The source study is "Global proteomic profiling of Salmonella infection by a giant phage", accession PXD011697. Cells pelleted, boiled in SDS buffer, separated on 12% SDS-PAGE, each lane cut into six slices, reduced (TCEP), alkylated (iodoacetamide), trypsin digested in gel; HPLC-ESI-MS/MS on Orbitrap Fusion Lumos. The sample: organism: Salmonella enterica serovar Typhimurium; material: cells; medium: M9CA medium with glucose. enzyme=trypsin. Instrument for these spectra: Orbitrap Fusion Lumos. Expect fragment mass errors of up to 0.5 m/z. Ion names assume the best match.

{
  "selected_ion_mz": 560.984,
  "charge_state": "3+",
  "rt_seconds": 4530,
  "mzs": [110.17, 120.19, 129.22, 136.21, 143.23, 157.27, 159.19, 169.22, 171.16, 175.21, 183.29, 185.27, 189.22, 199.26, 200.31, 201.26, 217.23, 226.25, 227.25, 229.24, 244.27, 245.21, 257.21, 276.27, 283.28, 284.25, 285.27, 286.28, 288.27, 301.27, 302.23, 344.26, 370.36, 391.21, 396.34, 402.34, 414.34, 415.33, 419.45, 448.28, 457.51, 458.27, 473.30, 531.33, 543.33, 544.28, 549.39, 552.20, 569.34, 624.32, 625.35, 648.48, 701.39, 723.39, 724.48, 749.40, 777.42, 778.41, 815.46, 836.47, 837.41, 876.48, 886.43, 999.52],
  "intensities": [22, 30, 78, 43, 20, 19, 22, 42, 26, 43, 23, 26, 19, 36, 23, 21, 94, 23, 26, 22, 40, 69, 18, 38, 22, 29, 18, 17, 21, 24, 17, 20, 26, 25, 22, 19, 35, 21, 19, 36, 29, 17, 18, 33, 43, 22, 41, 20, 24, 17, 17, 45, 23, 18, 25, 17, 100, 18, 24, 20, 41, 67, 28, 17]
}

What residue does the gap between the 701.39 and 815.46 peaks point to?
For a gap of 114.07, the match is asparagine (N), with residue mass 114.04.

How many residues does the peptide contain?
It contains 16 residues.

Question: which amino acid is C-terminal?
R, arginine.

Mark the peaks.
175.21 y1, 531.33 y4, 701.39 y6, 815.46 y7, 886.43 y8, 999.52 y9, 257.21 b3, 569.34 b6, 229.24 a3

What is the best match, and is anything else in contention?
AQGAQLILANGLNLER (very high)

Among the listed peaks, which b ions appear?
b3 and b6.

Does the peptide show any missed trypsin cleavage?
No.

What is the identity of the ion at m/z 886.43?
m/z 886.43 represents y8, namely the last 8 residues (ANGLNLER), charge 1+.